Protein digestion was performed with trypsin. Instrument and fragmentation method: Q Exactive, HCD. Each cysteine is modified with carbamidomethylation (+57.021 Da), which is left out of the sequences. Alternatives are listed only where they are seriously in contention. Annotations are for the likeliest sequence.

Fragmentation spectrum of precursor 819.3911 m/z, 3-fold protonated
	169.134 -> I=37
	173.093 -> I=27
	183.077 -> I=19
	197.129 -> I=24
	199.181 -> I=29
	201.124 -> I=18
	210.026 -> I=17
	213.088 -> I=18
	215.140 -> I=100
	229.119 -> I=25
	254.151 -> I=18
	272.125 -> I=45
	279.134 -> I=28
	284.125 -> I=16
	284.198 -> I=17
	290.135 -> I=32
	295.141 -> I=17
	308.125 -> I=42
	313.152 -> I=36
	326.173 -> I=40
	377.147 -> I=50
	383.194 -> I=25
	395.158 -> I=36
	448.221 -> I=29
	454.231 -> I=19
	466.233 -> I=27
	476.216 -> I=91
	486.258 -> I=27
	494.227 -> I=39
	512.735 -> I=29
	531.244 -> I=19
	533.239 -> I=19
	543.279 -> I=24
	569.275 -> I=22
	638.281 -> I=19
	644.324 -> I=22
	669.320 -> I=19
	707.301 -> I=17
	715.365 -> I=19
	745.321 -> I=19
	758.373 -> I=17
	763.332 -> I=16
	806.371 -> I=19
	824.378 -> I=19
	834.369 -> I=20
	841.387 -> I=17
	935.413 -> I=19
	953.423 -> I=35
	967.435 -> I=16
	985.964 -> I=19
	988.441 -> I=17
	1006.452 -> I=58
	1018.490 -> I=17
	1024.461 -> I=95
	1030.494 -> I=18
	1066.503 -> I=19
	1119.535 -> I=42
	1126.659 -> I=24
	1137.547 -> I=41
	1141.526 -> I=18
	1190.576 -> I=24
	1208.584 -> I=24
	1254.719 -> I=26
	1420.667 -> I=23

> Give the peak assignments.
169.13: int PV-CO, 173.09: int AT, 197.13: int PV, 201.12: int VE-CO, 229.12: int VE, 254.15: int GPV, 272.13: y3-H2O, 290.14: y3, 308.13: b3, 326.17: int PVE, 377.15: b4-H2O, 383.19: int GPVE, 395.16: b4, 466.23: a5, 476.22: b5-H2O, 486.26: y5, 494.23: b5, 533.24: b6-H2O, 543.28: y6, 638.28: b7, 707.30: b8-H2O, 758.37: y8, 806.37: b9-H2O, 824.38: b9, 935.41: b10-H2O, 953.42: b10, 1006.45: b11-H2O, 1018.49: y10, 1024.46: b11, 1119.54: b12-H2O, 1137.55: b12, 1190.58: b13-H2O, 1208.58: b13, 1420.67: b15-H2O

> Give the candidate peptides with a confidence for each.
SGYSVGSSVEAIATEIM(+15.99)TNGPVEAA
Match confidence: high
Other contenders: nothing close

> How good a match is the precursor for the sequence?
+3.7 ppm, based on a calculated m/z of 819.3881.

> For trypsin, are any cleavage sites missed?
Missed cleavages: none.